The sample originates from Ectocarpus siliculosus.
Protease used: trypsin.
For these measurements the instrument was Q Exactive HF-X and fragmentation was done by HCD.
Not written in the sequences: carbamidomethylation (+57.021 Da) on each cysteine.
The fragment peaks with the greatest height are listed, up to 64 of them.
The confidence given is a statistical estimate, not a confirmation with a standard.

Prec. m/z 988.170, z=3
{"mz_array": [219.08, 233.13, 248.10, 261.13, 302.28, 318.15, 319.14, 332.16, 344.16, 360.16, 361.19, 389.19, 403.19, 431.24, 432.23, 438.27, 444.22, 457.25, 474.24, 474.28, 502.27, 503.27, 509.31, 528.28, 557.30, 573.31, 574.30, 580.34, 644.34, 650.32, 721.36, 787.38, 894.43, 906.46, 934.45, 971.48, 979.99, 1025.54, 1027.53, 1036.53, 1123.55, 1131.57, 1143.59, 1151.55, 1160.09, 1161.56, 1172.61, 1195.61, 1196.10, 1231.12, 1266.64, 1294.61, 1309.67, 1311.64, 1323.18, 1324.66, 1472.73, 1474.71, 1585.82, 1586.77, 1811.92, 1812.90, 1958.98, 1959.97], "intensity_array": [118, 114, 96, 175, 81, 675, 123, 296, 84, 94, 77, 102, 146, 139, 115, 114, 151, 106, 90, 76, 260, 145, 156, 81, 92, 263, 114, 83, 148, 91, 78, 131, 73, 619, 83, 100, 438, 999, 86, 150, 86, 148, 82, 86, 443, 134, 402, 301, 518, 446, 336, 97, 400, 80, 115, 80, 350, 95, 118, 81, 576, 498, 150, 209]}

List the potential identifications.
1. VAM[Oxidation]LAAAGW[Trp->Kynurenin]IFPEIYHFPGNTVLGPDR (prob. 90%)

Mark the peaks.
1025.54 = y10, 318.15 = b3, 906.46 = y16²⁺, 1811.92 = y16, 1196.10 = y21²⁺ 13C, 1231.12 = y22²⁺, 1160.09 = y20²⁺, 979.99 = y17²⁺, 1172.61 = y11, 1309.67 = y12, 1472.73 = y13, 1266.64 = y23²⁺, 1195.61 = y21²⁺, 332.16 = int. AM[Oxidation]L, 573.31 = b6, 502.27 = b5, 1959.97 = y17 13C, 261.13 = int. M[Oxidation]L, 509.31 = b6-CH4SO, 444.22 = y4, 1958.98 = y17, 1036.53 = y18²⁺, 644.34 = b7, 1131.57 = y19²⁺, 431.24 = b4, 787.38 = int. PEIYHF, 219.08 = int. AM[Oxidation], 1585.82 = y14, 432.23 = int. AGW[Trp->Kynurenin]I, 1323.18 = y24²⁺, 233.13 = int. M[Oxidation]L-CO, 438.27 = b5-CH4SO, 971.48 = y17-NH3²⁺, 248.10 = int. GW[Trp->Kynurenin], 557.30 = y5, 1027.53 = y18-H2O²⁺, 580.34 = b7-CH4SO, 361.19 = int. GW[Trp->Kynurenin]I, 474.28 = a5

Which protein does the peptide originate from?
Light harvesting complex protein (LHCP31, D7FUR2), residues 106 to 132.